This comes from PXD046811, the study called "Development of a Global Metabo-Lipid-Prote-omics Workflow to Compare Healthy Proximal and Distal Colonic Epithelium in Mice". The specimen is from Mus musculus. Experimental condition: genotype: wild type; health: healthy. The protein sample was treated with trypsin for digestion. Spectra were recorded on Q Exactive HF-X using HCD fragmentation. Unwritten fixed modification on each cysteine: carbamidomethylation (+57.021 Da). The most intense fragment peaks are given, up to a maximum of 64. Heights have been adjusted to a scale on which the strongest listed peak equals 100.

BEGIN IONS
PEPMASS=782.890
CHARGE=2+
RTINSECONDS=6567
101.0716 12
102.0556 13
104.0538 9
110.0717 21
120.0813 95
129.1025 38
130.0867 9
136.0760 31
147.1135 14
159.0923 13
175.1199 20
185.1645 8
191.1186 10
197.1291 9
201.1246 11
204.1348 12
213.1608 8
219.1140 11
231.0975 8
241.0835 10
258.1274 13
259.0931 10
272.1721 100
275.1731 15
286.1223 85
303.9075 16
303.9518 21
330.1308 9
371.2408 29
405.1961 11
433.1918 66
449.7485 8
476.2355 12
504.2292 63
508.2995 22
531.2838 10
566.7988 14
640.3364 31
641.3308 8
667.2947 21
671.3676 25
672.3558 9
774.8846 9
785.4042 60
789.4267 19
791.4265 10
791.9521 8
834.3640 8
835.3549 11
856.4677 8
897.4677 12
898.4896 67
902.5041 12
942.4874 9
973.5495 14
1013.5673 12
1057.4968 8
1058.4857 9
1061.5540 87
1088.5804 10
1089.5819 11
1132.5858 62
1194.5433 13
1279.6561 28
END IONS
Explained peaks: 147.11 is y1 +K, 204.13 is y2 +G, 275.17 is y3 +A, 789.43 is y7, 902.50 is y8 +I, 973.55 is y9 +A, 1088.58 is y10 +D, 259.09 is b2 +EE, 330.13 is b3 +A, 129.10 is y1-H2O, 130.09 is y1-NH3, 241.08 is b2-H2O, 102.06 is a1, 231.10 is a2, 101.07 is imm(Q), 120.08 is imm(F), 1089.58 is y10+i
Sequences that fit:
#1 EEAFDAICQLIAGK (prob. 0.99)
Modifications: only the fixed ones | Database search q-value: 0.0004 | Source protein: Tubulin polymerization-promoting protein family member 3 (Tppp3, Q9CRB6) | Species: Mus musculus | Measured neutral mass: 1563.765 Da | Order not shown by the fragments: C8-I11